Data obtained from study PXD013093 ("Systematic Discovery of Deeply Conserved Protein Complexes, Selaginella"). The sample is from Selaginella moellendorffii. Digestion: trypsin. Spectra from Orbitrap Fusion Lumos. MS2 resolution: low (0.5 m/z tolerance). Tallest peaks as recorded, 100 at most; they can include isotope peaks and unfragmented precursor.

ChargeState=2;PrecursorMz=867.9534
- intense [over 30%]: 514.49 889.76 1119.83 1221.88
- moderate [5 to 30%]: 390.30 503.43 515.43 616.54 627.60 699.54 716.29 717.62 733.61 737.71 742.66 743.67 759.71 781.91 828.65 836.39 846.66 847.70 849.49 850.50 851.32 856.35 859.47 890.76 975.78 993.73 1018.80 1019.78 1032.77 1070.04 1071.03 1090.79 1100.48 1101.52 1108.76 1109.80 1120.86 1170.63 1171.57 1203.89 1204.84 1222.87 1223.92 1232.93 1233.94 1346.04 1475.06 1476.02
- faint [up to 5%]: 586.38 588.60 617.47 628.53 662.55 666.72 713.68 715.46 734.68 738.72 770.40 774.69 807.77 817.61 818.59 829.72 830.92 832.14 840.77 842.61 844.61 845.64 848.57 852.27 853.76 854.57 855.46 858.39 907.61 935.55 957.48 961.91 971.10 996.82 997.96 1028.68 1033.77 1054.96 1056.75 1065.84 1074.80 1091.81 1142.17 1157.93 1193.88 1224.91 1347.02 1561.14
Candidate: IM(ox)ELITEFDIPLER
Estimated probability: 0.99
Mods: oxidation on M2 | Chemical formula: C78H127N17O25S | Calculated monoisotopic mass: 1733.8910 Da | Error: +0.7 ppm | Matched intensity: 70% | Backbone bonds with an ion: 10 of 13 | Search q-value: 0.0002 | Neutral mass: 1733.892 Da | Order not shown by the fragments: I1-M2, P11-E13
Identified fragments: b3 at 390.30, b4 at 503.43, y4 at 514.49, y4 isotope at 515.43, a5 at 588.60, b5 at 616.54, b5 isotope at 617.47, y5 at 627.60, y5 isotope at 628.53, b6-H2O at 699.54, b6 at 717.62, y6 at 742.66, y6 isotope at 743.67, b7-H2O at 828.65, b7-H2O isotope at 829.72, b7 at 846.66, b7 isotope at 847.70, y7 at 889.76, y7 isotope at 890.76, b8-H2O at 975.78, b8 at 993.73, y8 at 1018.80, y8 isotope at 1019.78, b9-H2O at 1090.79, b9-H2O isotope at 1091.81, b9 at 1108.76, b9 isotope at 1109.80, y9 at 1119.83, y9 isotope at 1120.86, a10 at 1193.88, b10-H2O at 1203.89, b10-H2O isotope at 1204.84, b10 at 1221.88, b10 isotope at 1222.87, y10 at 1232.93, y10 isotope at 1233.94, y11 at 1346.04, y11 isotope at 1347.02, y12 at 1475.06, y12 isotope at 1476.02, b13 at 1561.14